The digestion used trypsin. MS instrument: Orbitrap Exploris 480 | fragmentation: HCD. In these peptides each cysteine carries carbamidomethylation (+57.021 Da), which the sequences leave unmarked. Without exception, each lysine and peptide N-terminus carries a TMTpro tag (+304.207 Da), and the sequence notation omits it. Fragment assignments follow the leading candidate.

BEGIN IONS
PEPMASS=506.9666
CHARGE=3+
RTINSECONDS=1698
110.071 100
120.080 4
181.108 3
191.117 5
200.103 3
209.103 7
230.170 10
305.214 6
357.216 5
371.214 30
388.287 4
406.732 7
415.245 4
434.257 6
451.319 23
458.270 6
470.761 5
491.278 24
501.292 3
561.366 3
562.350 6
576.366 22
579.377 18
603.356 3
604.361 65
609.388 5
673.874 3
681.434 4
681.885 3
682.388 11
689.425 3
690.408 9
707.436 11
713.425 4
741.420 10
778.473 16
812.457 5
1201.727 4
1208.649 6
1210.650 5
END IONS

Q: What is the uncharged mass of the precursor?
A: Taking the proton mass 1.00728 off the m/z and then multiplying by 3 gives 1517.878 Da.

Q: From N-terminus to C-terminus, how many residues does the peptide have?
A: 8 residues long.

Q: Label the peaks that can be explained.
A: 451.319 [y1 +K], 579.377 [y2 +Q], 707.436 [y3 +Q], 778.473 [y4 +A], 458.270 [y5++ +H], 434.257 [b1 +E], 491.278 [b2 +G], 604.361 [b3 +I], 741.420 [b4 +H], 371.214 [b4++], 812.457 [b5 +A], 406.732 [b5++], 470.761 [b6++ +Q], 561.366 [y2-H2O], 562.350 [y2-NH3], 689.425 [y3-H2O], 690.408 [y3-NH3], 576.366 [a3], 713.425 [a4], 501.292 [p-NH3+++], 181.108 [internal-HA-CO], 200.103 [internal-AQ], 209.103 [internal-HA], 110.071 [imm H], 305.214 [cleaved tag]

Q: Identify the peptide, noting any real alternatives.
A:
#1 EGIHAQQK (very strong)

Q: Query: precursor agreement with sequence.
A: The deviation from the calculated m/z of 506.9677 is -2.1 ppm.

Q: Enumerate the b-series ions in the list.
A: b1, b2, b3, b4, b5 and b6.

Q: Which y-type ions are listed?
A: y1, y2, y3, y4 and y5.